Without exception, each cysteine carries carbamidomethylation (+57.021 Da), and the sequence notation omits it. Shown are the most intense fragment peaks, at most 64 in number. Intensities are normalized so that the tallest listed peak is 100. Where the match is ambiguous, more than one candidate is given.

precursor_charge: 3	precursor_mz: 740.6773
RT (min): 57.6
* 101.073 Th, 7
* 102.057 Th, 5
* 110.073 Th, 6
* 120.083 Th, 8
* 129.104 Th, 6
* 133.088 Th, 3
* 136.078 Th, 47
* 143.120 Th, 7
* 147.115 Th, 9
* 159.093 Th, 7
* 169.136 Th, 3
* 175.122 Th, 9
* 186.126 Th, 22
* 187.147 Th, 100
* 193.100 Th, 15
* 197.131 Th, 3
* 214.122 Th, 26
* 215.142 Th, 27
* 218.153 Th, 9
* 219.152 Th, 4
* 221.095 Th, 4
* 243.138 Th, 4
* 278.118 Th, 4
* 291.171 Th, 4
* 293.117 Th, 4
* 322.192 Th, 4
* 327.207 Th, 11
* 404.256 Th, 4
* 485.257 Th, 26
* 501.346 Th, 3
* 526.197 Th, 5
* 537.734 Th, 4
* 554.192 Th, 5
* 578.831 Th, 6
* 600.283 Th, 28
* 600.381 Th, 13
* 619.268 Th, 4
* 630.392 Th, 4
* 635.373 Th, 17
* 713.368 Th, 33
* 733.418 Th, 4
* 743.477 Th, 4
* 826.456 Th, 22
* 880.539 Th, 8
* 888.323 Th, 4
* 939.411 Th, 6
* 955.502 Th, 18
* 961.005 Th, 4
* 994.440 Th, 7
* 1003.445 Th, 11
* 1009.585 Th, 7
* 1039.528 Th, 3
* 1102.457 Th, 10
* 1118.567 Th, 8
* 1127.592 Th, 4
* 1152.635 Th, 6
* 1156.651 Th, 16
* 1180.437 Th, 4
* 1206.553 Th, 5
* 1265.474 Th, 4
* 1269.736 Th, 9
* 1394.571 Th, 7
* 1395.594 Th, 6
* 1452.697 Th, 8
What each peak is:
y1	175.122
y2	322.192
y3	485.257
y4	600.283
y5	713.368
y6	826.456
y7	955.502
y8	1118.567
y11	1452.697
y16^2	1003.445
b2	215.142
b10	1102.457
b12	1394.571
y16-18^2	994.440
b2-18	197.131
a2	187.147
internal LE	243.138
internal NY	278.118
internal YE	293.117
Imm-E	102.057
Imm-H	110.073
Imm-F	120.083
Imm-Y	136.078
Proposed sequence: TLEDDGHGNYYEIIDYFR
Assignment confidence: 0.99
Modified residues: none | Chemical formula: C100H138N24O34 | Theoretical neutral mass: 2218.9807 Da | Error: +13.2 ppm | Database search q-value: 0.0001 | Order taken from the database: T1-L2, E3-H7, G8-Y10

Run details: Experimental condition: material: bacterial cells; medium: meat simulation medium; time: exponential growth phase. Digestion protease: trypsin. Precursors were fragmented using HCD; instrument: Q Exactive HF-X.